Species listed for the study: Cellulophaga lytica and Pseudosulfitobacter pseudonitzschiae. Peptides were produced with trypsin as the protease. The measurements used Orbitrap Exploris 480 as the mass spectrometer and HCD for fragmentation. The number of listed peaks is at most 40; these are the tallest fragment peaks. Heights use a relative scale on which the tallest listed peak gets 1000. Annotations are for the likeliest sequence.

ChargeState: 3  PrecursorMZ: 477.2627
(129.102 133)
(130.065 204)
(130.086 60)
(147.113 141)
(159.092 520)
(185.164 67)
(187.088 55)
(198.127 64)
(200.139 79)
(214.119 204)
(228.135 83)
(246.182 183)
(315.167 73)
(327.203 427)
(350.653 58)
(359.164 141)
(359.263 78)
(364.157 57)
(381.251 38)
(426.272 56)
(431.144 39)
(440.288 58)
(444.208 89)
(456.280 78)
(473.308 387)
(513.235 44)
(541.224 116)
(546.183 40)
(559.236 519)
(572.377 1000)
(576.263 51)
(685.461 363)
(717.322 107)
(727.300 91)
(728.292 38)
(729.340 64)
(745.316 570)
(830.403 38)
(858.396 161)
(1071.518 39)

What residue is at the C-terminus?
Lysine [K].

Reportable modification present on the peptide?
None.

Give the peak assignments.
- y1, 147.113
- y2, 246.182
- y3, 359.263
- y4, 473.308
- y5, 572.377
- y6, 685.461
- b2, 200.139
- b3, 315.167
- b4, 444.208
- b5, 559.236
- b6, 745.316
- b7, 858.396
- b9, 1071.518
- y1-H2O, 129.102
- y1-NH3, 130.086
- y4-NH3, 456.280
- b5-H2O, 541.224
- b6-H2O, 727.300
- b6-NH3, 728.292
- b6-H2O(2+), 364.157
- a6, 717.322
- a7, 830.403
- internal VN, 214.119
- internal NL, 228.135
- internal LVN, 327.203
- internal VNLV, 426.272
- internal ADED, 431.144
- internal LVNL, 440.288
- internal DEDW, 546.183
- imm. W, 159.092

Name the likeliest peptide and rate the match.
KADEDWLVNLVK
Probability: 99%
Other contenders: none found

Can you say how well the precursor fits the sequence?
Compared with the calculated m/z (477.2610), the error amounts to +3.5 ppm.

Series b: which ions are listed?
b2, b3, b4, b5, b6, b7 and b9.

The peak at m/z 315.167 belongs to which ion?
m/z 315.167 is b3: the first 3 residues (KAD), charge 1+.

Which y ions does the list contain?
y1, y2, y3, y4, y5 and y6.